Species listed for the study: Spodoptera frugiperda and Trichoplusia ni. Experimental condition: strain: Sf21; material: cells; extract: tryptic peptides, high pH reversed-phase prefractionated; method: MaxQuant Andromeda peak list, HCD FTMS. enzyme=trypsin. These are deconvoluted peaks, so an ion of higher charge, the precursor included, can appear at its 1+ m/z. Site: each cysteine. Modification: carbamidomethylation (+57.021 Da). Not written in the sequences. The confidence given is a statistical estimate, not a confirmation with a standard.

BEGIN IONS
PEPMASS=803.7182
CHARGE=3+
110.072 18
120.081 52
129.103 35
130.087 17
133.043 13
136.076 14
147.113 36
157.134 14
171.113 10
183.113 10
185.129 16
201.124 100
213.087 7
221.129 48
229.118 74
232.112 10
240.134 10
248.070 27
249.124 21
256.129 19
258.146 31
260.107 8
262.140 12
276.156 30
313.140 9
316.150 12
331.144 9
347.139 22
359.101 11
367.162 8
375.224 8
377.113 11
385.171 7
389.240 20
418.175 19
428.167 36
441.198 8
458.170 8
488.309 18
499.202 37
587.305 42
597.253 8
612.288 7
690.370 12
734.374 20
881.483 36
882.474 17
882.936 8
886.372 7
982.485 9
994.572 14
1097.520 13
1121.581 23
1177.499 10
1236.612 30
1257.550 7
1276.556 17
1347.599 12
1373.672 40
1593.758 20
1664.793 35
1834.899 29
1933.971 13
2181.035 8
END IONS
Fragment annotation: 110.07 imm. H, 120.08 imm. F, 129.10 y1-H2O, 130.09 y1-NH3, 133.04 imm. C(cam), 136.08 imm. Y, 147.11 y1, 171.11 int. VA, 201.12 a2, 229.12 b2, 232.11 int. CV-CO, 248.07 int. SC, 258.15 y2-H2O, 260.11 int. CV, 276.16 y2, 316.15 b3, 331.14 int. CVA, 347.14 int. SCV, 359.10 int. ESC-H2O, 377.11 int. ESC, 389.24 y3, 418.18 int. SCVA, 458.17 b4-H2O, 488.31 y4, 690.37 y6, 1121.58 y10, 1236.61 y11, 1373.67 y12, 1593.76 y14, 1664.79 y15, 1834.90 y17, 1933.97 y18, 2181.04 y20
Assignment: VESCVAVAGYHN(+0.98)GNFLSDVIEK
Probability correct: 0.98
Modified residues: deamidation on N12
Observed mass: 2408.133 Da
Residues the ladder does not order: V1-E2, A6-V7, G9-Y10, G13-L16, S17-D18